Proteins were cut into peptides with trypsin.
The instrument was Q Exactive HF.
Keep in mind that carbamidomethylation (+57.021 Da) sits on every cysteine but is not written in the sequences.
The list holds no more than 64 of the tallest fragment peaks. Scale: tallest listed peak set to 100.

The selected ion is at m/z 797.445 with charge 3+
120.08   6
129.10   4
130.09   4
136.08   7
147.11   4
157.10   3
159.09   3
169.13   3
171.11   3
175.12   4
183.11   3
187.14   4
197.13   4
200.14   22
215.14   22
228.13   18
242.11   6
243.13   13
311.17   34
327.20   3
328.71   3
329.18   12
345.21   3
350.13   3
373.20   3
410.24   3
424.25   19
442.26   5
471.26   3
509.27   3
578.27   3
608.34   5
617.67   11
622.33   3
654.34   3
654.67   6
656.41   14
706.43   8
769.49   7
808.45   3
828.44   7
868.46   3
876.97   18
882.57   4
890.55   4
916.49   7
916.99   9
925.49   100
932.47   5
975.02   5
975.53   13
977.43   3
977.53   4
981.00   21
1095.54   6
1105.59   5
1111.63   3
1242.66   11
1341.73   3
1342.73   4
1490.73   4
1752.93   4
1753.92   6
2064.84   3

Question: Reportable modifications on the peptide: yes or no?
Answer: No.

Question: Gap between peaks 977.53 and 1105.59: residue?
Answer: The interval measures 128.06 and matches glutamine (Q), residue mass 128.06.

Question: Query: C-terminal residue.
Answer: Arginine (R)

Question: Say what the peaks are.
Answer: 925.49 y17++; 311.17 b3-H2O; 215.14 LT internal; 200.14 a2; 424.25 b4-H2O; 228.13 b2; 876.97 y16++; 243.13 LE internal; 329.18 b3; 1242.66 y10; 916.99 y17-NH3++; 828.44 y15++; 136.08 immonium Y; 916.49 y17-H2O++; 1753.92 y16 13C; 242.11 PGS internal; 975.02 y18++; 1105.59 y9; 442.26 b4; 175.12 y1; 977.53 y8; 187.14 LT-CO internal; 197.13 VP internal; 1752.93 y16; 1342.73 y11 13C; 1341.73 y11; 509.27 PPGSGI internal; 868.46 y16-NH3++; 327.20 VNL internal; 171.11 GI internal; 169.13 VP-CO internal

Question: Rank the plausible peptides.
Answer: NLTIVPPGSGIVHQVNLEYLAR - 99%

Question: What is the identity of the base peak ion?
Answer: Ion y17++ is the peak at m/z 925.49: the last 17 residues (PPGSGIVHQVNLEYLAR), charge 2+.

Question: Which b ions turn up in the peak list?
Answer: b2, b3 and b4.

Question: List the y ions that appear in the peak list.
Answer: y1, y8, y9, y10, y11, y15, y16, y17 and y18.